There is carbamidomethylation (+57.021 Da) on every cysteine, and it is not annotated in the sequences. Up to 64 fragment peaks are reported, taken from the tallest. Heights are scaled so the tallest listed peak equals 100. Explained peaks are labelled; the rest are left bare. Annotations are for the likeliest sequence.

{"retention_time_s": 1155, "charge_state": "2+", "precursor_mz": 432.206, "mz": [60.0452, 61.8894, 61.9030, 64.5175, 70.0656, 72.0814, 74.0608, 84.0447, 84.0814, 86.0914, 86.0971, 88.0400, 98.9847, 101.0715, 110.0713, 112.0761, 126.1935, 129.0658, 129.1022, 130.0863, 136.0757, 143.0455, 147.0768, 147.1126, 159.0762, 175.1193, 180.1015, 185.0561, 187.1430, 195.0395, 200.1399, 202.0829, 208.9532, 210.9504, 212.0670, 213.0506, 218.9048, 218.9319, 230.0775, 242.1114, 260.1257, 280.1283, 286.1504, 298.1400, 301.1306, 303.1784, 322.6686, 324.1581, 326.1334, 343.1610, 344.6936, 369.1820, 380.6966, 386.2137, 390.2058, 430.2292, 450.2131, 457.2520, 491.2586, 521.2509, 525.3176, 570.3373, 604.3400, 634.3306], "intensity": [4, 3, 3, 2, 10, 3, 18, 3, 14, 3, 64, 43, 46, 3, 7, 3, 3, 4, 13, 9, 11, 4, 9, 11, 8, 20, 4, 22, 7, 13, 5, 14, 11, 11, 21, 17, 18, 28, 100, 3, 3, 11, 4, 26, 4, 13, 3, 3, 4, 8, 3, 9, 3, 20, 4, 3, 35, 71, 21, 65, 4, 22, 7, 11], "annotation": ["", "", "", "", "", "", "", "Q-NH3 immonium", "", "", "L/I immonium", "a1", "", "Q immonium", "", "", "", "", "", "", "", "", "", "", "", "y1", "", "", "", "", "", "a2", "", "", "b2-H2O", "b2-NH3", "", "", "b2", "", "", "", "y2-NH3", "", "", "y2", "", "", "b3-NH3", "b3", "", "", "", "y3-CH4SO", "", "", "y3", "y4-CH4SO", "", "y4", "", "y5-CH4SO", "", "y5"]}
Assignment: DNIAM(ox)QR
Probability: 99%
Alternatives: nothing close
Molecular formula: C33H58N12O13S
Intensity explained: 56%
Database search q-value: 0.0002
Source protein: Heat shock 70 kDa protein cognate 5 (Hsc70-5, P29845)
Protein positions: 301-307
Organism: Drosophila melanogaster
Neutral mass: 862.397 Da

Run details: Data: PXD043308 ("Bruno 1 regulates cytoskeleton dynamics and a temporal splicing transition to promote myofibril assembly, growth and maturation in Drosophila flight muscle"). Sample source (organism): Drosophila melanogaster. Conditions of this sample: material: flight muscle. Proteolytic enzyme: trypsin. Measured on Q Exactive HF (HCD).